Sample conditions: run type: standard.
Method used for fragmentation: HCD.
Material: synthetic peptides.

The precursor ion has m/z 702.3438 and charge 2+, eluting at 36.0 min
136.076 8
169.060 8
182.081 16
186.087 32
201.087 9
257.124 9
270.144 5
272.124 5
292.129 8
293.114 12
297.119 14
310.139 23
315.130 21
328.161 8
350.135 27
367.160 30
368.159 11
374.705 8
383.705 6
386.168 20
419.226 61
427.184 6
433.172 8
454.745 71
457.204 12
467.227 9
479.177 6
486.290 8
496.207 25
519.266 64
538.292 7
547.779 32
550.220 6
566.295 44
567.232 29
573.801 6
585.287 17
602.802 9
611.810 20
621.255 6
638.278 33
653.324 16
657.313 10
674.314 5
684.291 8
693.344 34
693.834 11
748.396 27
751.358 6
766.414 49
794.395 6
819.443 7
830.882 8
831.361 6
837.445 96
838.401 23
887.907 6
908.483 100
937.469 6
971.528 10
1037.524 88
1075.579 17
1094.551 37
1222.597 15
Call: HETVVSLAAEGQY 0.99
Modified residues: none
Theoretical neutral mass: 1402.6729 Da
Precursor mass error: +0.1 ppm
Explained intensity: 87%
Measured neutral mass: 1402.673 Da
Residues the ladder does not order: H1-T3
Marked peaks: 182.081 = y1, 310.139 = y2, 367.160 = y3, 496.207 = y4, 567.232 = y5, 638.278 = y6, 751.358 = y7, 838.401 = y8, 937.469 = y9, 368.159 = b3, 467.227 = b4, 566.295 = b5, 653.324 = b6, 766.414 = b7, 383.705 = b7++, 837.445 = b8, 419.226 = b8++, 908.483 = b9, 454.745 = b9++, 1037.524 = b10, 519.266 = b10++, 1094.551 = b11, 547.779 = b11++, 1222.597 = b12, 611.810 = b12++, 292.129 = y2-H2O, 293.114 = y2-NH3, 350.135 = y3-NH3, 479.177 = y4-NH3, 550.220 = y5-NH3, 621.255 = y6-NH3, 748.396 = b7-H2O, 374.705 = b7-H2O++, 819.443 = b8-H2O, 602.802 = b12-H2O++, 693.344 = prec-H2O++, 693.834 = prec-NH3++, 186.087 = int GQ, 201.087 = int AE, 272.124 = int AAE, 297.119 = int EGQ-H2O, 315.130 = int EGQ, 386.168 = int AEGQ, 136.076 = Y immonium